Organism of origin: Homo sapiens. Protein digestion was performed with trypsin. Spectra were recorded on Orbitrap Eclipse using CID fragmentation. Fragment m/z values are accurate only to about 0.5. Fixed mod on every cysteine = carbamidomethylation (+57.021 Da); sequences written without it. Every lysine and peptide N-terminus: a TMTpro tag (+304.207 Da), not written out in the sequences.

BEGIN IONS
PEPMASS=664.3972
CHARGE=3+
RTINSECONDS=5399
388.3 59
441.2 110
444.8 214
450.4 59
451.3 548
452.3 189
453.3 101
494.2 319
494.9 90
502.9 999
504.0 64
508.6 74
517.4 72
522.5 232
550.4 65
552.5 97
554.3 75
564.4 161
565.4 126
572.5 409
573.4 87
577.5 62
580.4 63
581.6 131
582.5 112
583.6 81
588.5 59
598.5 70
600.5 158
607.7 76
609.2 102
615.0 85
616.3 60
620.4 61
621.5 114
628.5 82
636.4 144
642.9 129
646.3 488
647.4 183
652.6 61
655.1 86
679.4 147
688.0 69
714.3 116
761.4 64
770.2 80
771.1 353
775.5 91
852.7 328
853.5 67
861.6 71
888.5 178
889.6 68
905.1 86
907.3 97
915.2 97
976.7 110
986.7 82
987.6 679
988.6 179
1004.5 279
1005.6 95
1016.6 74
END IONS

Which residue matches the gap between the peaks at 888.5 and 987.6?
Here the gap is 99.1, a match for valine (V) with its residue mass of 99.1.

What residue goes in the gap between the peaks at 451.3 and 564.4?
The observed gap, 113.1, agrees with the residue mass of leucine or isoleucine (L/I), 113.1.

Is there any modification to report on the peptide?
Modifications to report: none.

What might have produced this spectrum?
LEPMIVPDLDLK
Match confidence: 99%

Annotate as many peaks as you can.
| m/z | ion |
|---|---|
| 451.3 | y1 |
| 564.4 | y2 |
| 679.4 | y3 |
| 1004.5 | y6 |
| 502.9 | y6^2+ |
| 552.5 | y7^2+ |
| 609.2 | y8^2+ |
| 775.5 | b4 |
| 888.5 | b5 |
| 987.6 | b6 |
| 771.1 | b11^2+ |
| 616.3 | a3 |
| 452.3 | y1 isotope |
| 988.6 | b6 isotope |
| 1005.6 | y6 isotope |

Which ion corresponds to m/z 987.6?
At m/z 987.6: b6, corresponding to the first 6 residues (LEPMIV), charge 1+.